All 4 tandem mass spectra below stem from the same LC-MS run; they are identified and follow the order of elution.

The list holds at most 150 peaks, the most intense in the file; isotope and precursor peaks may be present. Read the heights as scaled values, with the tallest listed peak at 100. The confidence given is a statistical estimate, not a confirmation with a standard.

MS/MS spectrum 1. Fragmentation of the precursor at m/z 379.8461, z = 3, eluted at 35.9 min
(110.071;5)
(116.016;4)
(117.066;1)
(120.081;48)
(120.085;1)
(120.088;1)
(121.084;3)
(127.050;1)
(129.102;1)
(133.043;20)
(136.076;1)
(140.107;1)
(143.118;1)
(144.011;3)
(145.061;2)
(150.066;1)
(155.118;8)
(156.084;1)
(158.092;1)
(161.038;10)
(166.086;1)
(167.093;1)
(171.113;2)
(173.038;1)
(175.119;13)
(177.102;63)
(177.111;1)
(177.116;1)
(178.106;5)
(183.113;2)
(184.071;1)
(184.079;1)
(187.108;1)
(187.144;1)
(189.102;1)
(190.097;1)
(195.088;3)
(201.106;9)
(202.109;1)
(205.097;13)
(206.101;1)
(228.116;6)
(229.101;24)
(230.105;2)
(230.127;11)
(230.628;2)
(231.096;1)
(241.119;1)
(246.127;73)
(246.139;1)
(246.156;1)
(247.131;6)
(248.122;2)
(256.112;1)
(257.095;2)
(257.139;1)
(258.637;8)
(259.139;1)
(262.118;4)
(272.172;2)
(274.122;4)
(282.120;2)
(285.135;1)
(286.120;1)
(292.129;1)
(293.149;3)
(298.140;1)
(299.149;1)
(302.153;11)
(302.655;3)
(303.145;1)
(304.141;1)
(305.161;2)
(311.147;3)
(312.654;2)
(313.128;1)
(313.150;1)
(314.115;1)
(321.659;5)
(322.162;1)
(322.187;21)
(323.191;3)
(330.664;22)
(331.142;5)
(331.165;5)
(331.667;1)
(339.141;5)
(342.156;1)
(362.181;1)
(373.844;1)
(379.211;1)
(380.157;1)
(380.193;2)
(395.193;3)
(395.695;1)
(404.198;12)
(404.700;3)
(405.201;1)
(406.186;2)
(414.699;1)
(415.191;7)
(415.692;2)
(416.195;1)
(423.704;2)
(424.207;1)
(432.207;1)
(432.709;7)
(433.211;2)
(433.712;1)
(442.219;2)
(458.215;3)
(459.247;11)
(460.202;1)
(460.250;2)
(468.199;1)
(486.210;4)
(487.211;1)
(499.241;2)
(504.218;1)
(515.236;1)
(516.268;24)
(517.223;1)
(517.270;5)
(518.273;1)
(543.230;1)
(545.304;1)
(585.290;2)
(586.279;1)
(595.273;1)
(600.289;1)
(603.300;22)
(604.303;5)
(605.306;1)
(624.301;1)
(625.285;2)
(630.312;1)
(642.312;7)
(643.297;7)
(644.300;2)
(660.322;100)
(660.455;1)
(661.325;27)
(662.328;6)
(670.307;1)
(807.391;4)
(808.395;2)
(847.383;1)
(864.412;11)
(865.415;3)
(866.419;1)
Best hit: C[Carbamidomethyl]LGMGRNSSR [strong, 85%]; alternatively other [very weak, 15%]
Residues the ladder does not order: C1-L2, M4-S9
Assigned peaks: 133.043 a1, 158.092 y1-NH3, 175.119 y1, 246.127 a2, 247.131 a2 isotope, 256.112 b2-H2O, 274.122 b2, 302.153 int LGM, 331.142 b3, 373.844 precursor-H2O 3+, 395.193 y7-H2O 2+, 395.695 y7-H2O 2+ isotope, 404.198 y7 2+, 404.700 y7 2+ isotope, 405.201 y7 2+ 2nd isotope, 423.704 y8-H2O 2+, 424.207 y8-H2O 2+ isotope, 432.709 y8 2+, 433.211 y8 2+ isotope, 433.712 y8 2+ 2nd isotope, 807.391 y7, 808.395 y7 isotope, 847.383 y8-NH3, 864.412 y8, 865.415 y8 isotope, 866.419 y8 2nd isotope

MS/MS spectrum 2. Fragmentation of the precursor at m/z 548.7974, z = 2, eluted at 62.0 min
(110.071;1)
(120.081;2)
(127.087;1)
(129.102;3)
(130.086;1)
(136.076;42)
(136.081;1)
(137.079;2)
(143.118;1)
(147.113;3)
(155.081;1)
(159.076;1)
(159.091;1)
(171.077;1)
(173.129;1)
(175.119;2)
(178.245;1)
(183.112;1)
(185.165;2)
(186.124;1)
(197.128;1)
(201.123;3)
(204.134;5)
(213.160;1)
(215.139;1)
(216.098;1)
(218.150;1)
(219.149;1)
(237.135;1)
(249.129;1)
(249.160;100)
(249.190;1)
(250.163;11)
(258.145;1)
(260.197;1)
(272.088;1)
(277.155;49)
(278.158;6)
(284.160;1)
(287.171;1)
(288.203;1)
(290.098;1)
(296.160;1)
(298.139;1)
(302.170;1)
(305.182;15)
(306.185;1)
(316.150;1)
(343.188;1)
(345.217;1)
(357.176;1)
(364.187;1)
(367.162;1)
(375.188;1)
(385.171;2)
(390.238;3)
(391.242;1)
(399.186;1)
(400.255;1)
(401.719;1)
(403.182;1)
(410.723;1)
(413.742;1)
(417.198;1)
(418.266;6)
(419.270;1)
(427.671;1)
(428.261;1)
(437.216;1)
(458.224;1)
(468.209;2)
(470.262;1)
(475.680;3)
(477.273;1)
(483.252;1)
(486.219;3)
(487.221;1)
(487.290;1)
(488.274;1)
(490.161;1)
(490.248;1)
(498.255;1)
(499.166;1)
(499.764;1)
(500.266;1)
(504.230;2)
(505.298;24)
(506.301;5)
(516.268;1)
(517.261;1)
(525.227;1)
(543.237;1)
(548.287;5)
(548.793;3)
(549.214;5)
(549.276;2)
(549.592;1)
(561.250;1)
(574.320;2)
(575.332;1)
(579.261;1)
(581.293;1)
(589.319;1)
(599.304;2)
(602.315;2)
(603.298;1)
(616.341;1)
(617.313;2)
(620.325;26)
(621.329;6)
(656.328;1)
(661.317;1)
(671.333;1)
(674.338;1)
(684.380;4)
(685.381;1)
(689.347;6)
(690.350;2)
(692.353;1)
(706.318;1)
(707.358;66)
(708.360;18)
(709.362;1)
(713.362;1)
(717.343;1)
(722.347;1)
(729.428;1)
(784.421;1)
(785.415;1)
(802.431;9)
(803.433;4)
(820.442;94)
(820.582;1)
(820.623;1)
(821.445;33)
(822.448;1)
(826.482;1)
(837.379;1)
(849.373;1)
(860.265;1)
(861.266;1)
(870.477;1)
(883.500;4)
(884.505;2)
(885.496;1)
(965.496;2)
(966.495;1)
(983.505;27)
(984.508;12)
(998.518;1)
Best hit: IYLSDSLTGK [very strong, 99%]
Residues the ladder does not order: none
Assigned peaks: 129.102 y1-H2O, 130.086 y1-NH3, 136.076 imm. Y, 137.079 imm. Y isotope, 147.113 y1, 159.076 int TG, 173.129 int LS-CO, 183.112 int LS-H2O, 186.124 y2-H2O, 197.128 int LT-H2O, 201.123 int LS, 204.134 y2, 215.139 int LT, 249.160 a2, 250.163 a2 isotope, 272.088 int SDS-H2O, 277.155 b2, 278.158 b2 isotope, 284.160 int SLT-H2O, 287.171 y3-H2O, 290.098 int SDS, 298.139 int LSD-H2O, 302.170 int SLT, 305.182 y3, 306.185 y3 isotope, 316.150 int LSD, 364.187 int YLS, 390.238 b3, 391.242 b3 isotope, 400.255 y4-H2O, 401.719 y8-H2O 2+, 403.182 int LSDS, 410.723 y8 2+, 417.198 int DSLT, 418.266 y4, 419.270 y4 isotope, 477.273 b4, 483.252 y9-H2O 2+, 487.290 y5-H2O, 488.274 y5-NH3, 505.298 y5, 506.301 y5 isotope, 602.315 y6-H2O, 603.298 y6-NH3, 620.325 y6, 621.329 y6 isotope, 661.317 b6-H2O, 689.347 y7-H2O, 690.350 y7-H2O isotope, 707.358 y7, 708.360 y7 isotope, 709.362 y7 2nd isotope, 802.431 y8-H2O, 803.433 y8-H2O isotope, 820.442 y8, 821.445 y8 isotope, 822.448 y8 2nd isotope, 965.496 y9-H2O, 966.495 y9-H2O isotope, 983.505 y9, 984.508 y9 isotope

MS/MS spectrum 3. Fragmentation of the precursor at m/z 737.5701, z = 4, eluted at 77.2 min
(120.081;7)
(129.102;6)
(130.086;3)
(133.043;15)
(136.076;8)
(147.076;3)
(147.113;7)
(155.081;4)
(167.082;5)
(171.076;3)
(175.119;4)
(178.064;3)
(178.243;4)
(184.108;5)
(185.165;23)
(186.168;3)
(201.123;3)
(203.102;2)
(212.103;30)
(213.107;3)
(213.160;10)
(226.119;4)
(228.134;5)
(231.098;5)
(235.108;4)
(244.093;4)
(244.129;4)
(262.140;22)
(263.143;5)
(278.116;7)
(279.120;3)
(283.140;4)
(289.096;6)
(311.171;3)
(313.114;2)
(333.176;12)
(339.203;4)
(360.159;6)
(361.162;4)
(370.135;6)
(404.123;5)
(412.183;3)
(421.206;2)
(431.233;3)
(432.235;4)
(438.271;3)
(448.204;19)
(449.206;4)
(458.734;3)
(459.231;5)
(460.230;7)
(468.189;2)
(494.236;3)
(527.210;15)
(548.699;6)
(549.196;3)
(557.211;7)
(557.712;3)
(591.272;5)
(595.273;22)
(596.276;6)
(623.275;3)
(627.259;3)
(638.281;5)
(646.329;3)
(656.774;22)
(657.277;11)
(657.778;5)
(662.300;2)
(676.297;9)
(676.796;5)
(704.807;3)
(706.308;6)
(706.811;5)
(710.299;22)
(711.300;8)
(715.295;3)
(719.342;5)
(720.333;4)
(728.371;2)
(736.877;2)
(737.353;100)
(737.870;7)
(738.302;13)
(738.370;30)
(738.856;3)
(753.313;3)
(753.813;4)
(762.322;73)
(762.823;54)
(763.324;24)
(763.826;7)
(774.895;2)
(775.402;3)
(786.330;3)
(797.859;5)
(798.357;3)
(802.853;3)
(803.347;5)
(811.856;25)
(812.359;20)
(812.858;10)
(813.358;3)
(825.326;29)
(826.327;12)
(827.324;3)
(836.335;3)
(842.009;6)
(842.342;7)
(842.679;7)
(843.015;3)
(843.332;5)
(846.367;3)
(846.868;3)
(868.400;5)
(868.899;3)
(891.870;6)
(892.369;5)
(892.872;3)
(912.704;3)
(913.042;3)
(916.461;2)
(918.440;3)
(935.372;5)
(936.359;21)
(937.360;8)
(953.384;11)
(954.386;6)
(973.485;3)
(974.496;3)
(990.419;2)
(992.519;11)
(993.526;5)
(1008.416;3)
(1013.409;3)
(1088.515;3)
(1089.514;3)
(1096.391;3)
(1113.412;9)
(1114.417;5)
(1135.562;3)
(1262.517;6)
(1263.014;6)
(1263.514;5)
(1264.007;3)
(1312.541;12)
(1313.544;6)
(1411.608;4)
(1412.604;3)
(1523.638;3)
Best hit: LVPNPGQEDADRDGVGDVC[Carbamidomethyl]QDDFDADK [strong, 90%]
Residues the ladder does not order: L1-V2, P3-N4, P5-D17
Assigned peaks: 120.081 imm. F, 129.102 y1-H2O, 130.086 y1-NH3, 133.043 imm. C(cam), 147.113 y1, 185.165 a2, 186.168 a2 isotope, 213.160 b2, 244.129 y2-H2O, 262.140 y2, 263.143 y2 isotope, 283.140 int PGQ, 311.171 int VPN, 333.176 y3, 404.123 int C[Carbamidomethyl]QD, 412.183 int PGQE, 448.204 y4, 449.206 y4 isotope, 468.189 y8-H2O 2+, 494.236 int PNPGQ, 527.210 int PGQED, 548.699 y9-NH3 2+, 549.196 y9-NH3 2+ isotope, 557.211 y9 2+, 557.712 y9 2+ isotope, 595.273 y5, 596.276 y5 isotope, 623.275 int PNPGQE, 710.299 y6, 711.300 y6 isotope, 825.326 y7, 826.327 y7 isotope, 827.324 y7 2nd isotope, 842.009 y23 3+, 842.342 y23 3+ isotope, 842.679 y23 3+ 2nd isotope, 843.015 y23 3+ 3rd isotope, 868.400 b17 2+, 868.899 b17 2+ isotope, 935.372 y8-H2O, 936.359 y8-NH3, 937.360 y8-NH3 isotope, 953.384 y8, 954.386 y8 isotope, 1096.391 y9-NH3, 1113.412 y9, 1114.417 y9 isotope, 1262.517 y23 2+, 1263.014 y23 2+ isotope, 1263.514 y23 2+ 2nd isotope, 1264.007 y23 2+ 3rd isotope

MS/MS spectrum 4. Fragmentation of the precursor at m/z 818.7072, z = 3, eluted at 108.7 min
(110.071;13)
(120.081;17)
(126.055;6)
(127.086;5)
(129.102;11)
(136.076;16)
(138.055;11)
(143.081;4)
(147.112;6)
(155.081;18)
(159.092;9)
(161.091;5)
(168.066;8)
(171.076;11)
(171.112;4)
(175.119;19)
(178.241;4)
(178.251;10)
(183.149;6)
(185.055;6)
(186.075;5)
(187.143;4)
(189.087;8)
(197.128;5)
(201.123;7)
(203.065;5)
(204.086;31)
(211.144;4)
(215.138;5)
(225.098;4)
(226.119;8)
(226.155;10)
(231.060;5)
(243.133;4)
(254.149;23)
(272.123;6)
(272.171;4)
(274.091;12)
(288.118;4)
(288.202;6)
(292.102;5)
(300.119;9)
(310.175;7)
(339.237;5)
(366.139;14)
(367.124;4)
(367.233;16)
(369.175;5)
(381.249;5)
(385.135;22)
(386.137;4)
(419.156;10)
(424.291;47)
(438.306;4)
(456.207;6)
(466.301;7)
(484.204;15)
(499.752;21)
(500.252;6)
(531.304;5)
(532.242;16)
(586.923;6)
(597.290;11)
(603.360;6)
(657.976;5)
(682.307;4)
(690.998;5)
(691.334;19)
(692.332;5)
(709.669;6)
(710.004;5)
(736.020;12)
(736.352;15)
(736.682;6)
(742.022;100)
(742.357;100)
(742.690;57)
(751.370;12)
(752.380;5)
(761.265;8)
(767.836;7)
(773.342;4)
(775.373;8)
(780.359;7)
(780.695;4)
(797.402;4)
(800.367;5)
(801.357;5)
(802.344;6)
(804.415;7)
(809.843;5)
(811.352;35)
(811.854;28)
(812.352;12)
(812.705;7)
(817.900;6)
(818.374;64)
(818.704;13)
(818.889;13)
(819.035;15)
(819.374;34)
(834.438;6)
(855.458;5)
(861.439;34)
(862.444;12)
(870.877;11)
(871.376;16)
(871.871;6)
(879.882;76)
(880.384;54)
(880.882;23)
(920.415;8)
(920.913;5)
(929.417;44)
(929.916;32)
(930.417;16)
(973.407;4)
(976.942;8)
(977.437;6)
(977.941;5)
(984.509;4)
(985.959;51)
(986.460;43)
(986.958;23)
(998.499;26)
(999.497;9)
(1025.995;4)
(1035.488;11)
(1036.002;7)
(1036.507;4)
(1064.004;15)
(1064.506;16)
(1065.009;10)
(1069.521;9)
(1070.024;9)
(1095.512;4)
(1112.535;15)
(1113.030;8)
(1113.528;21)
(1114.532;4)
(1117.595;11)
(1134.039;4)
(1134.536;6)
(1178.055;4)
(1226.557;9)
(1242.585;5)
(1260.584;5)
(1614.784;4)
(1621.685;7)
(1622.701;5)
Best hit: DDPGVLVHSC[Carbamidomethyl]NFDHGLC[Carbamidomethyl]GWIR [very strong, 99%]
Residues the ladder does not order: C10-N11, G18-W19
Assigned peaks: 110.071 imm. H, 120.081 imm. F, 127.086 int PG-CO, 155.081 int PG, 159.092 imm. W, 171.112 int GL, 175.119 y1, 203.065 a2, 225.098 int HS, 231.060 b2, 254.149 int PGV, 288.202 y2, 300.119 a3, 367.124 b4-H2O, 367.233 int PGVL, 369.175 int DPGV, 385.135 b4, 386.137 b4 isotope, 456.207 a5, 466.301 int PGVLV, 484.204 b5, 499.752 y8 2+, 500.252 y8 2+ isotope, 531.304 y4, 597.290 b6, 603.360 int PGVLVH, 691.334 y5, 692.332 y5 isotope, 709.669 y18 3+, 710.004 y18 3+ isotope, 742.022 y19 3+, 742.357 y19 3+ isotope, 742.690 y19 3+ 2nd isotope, 767.836 y12 2+, 780.359 y20 3+, 780.695 y20 3+ isotope, 802.344 y13-H2O 2+, 804.415 y6, 811.352 y13 2+, 811.854 y13 2+ isotope, 812.352 y13 2+ 2nd isotope, 812.705 precursor-H2O 3+, 818.704 precursor 3+, 819.035 precursor 3+ isotope, 819.374 precursor 3+ 2nd isotope, 861.439 y7, 862.444 y7 isotope, 870.877 y14-H2O 2+, 871.376 y14-NH3 2+, 871.871 y14-NH3 2+ isotope, 879.882 y14 2+, 880.384 y14 2+ isotope, 880.882 y14 2+ 2nd isotope, 920.415 y15-H2O 2+, 920.913 y15-H2O 2+ isotope, 929.417 y15 2+, 929.916 y15 2+ isotope, 930.417 y15 2+ 2nd isotope, 985.959 y16 2+, 986.460 y16 2+ isotope, 986.958 y16 2+ 2nd isotope, 998.499 y8, 999.497 y8 isotope, 1035.488 y17 2+, 1064.004 y18 2+, 1064.506 y18 2+ isotope, 1065.009 y18 2+ 2nd isotope, 1095.512 y9-H2O, 1112.535 y19 2+, 1113.030 y19 2+ isotope, 1113.528 y9, 1114.532 y9 isotope, 1242.585 y10-H2O, 1260.584 y10, 1621.685 y13, 1622.701 y13 isotope

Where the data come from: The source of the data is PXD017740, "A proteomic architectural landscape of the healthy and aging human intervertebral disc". The sample is from Homo sapiens. The sample: material: intervertebral disc; extract: 4M guanidine hydrochloride extract, tryptic peptides; fraction: high pH reversed-phase fraction 2. The proteins had been digested by trypsin. MS instrument: Orbitrap Fusion Lumos | fragmentation: HCD.